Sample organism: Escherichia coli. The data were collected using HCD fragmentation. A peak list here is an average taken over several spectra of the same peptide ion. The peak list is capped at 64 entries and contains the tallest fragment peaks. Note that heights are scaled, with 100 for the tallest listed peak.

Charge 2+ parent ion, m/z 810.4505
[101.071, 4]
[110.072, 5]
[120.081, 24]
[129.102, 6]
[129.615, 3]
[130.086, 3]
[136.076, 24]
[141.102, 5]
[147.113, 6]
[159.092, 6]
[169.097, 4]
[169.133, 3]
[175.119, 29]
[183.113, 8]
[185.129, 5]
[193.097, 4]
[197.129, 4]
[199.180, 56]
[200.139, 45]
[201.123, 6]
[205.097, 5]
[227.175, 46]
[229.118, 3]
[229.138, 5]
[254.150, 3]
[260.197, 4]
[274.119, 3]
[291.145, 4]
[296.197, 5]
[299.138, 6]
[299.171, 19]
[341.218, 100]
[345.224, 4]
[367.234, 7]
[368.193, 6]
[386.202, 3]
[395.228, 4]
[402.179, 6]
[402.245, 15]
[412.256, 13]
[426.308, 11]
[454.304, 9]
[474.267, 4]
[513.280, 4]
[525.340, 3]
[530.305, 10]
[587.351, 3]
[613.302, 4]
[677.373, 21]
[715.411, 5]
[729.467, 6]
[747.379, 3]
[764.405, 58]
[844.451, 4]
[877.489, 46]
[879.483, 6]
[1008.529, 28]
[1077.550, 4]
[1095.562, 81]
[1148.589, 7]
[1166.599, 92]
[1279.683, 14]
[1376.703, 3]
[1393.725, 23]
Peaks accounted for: 175.119 = y1 +R, 345.224 = y3 +GI, 402.245 = y4 +G, 530.305 = y5 +Q, 677.373 = y6 +F, 764.405 = y7 +S, 877.489 = y8 +L, 1008.529 = y9 +M, 1095.562 = y10 +S, 1166.599 = y11 +A, 1279.683 = y12 +I, 1393.725 = y13 +N, 227.175 = b2 +II, 341.218 = b3 +N, 454.304 = b4 +I, 525.340 = b5 +A, 513.280 = y5-NH3, 747.379 = y7-NH3, 1077.550 = y10-H2O, 1148.589 = y11-H2O, 1376.703 = y13-NH3, 199.180 = a2, 426.308 = a4, 183.113 = internal-LS-H2O, 185.129 = internal-IA, 201.123 = internal-LS, 299.171 = internal-NIA, 386.202 = internal-NIAS, 412.256 = internal-INIA, 101.071 = imm. Q, 120.081 = imm. F
Match: IINIASMLSFQGGIR
Posterior probability: 0.99
PTMs: none; Calculated mass: 1618.8865 Da; Bond coverage: 12 of 14; Protein: 2-dehydro-3-deoxy-D-gluconate 5-dehydrogenase (kduD, P37769); Position in protein: 140-154; Protein's organism: Escherichia coli; Residues the ladder does not order: G13-I14